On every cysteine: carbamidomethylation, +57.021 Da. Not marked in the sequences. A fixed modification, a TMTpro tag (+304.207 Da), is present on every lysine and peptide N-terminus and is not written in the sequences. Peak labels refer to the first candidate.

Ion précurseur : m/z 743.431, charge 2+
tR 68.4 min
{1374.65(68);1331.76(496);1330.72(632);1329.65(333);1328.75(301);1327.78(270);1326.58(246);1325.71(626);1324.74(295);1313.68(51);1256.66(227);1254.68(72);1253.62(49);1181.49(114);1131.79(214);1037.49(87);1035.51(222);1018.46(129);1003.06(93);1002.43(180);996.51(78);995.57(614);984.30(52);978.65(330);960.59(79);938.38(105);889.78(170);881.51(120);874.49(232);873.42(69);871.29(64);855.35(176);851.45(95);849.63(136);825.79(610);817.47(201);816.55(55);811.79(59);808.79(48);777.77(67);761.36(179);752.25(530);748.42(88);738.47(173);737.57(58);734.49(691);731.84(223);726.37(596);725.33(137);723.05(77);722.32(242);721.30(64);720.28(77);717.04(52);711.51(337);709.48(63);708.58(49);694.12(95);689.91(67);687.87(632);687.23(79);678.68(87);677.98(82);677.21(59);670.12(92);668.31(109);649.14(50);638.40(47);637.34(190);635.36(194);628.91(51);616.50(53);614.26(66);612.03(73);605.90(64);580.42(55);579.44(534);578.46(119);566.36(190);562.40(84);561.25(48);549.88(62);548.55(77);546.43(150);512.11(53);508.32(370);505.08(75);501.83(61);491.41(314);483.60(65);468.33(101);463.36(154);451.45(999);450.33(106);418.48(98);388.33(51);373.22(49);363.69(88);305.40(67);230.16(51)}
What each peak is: y1 = 451.45, y2 = 508.32, y3 = 637.34, y4 = 738.47, y5 = 851.45, y6 = 938.38, y7 = 995.57, b1 = 491.41, b2 = 548.55, b3 = 635.36, b4 = 748.42, b5 = 849.63, b6 = 978.65, b7 = 1035.51, b6-H2O = 960.59, a1 = 463.36, p-H2O^2+ = 734.49, y3 isotope = 638.40, y7 isotope = 996.51
Likeliest peptide: WGSLTEGK
Est. probability: 0.99
Chemical formula: C55[13C]14H110N12[15N]4O19 | Monoisotopic mass: 1484.8484 Da | Share of listed intensity explained: 28% | Backbone bonds with an ion: 7 of 7 | Taxon: Homo sapiens | Order not shown by the fragments: none

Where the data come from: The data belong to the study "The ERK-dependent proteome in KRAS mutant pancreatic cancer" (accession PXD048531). Organism: Homo sapiens. The sample: material: cultured cells; health: pancreatic ductal adenocarcinoma (KRAS mutant); extract: total peptides (global proteome); multiplexed conditions: SCH772984 1 uM vs vehicle (DMSO), 1 h and 24 h; fraction: 16. Protease: trypsin. Fragment spectra were generated by CID and measured on Orbitrap Fusion Lumos. Fragment masses are of low resolution, good to about 0.5 m/z.